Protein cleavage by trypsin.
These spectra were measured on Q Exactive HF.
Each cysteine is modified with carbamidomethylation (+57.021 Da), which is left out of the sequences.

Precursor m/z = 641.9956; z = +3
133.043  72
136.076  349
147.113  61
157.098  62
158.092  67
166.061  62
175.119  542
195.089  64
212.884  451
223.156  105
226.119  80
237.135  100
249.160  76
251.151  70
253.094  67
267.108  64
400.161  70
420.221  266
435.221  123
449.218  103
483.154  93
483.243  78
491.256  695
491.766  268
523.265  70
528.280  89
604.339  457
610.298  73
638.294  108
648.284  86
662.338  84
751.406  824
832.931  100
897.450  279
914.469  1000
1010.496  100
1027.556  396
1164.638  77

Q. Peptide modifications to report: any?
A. None.

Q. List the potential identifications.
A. MKDKQEHIYFIAGTSR 0.99

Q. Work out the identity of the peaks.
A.
136.076	imm Y
158.092	y1-NH3+
175.119	y1+
223.156	internal HI-CO
251.151	internal HI
267.108	internal EH
420.221	y4+
449.218	b7++
491.256	y5+
523.265	internal KQEH
604.339	y6+
751.406	y7+
832.931	y14++
897.450	y8-NH3+
914.469	y8+
1010.496	b8+
1027.556	y9+
1164.638	y10+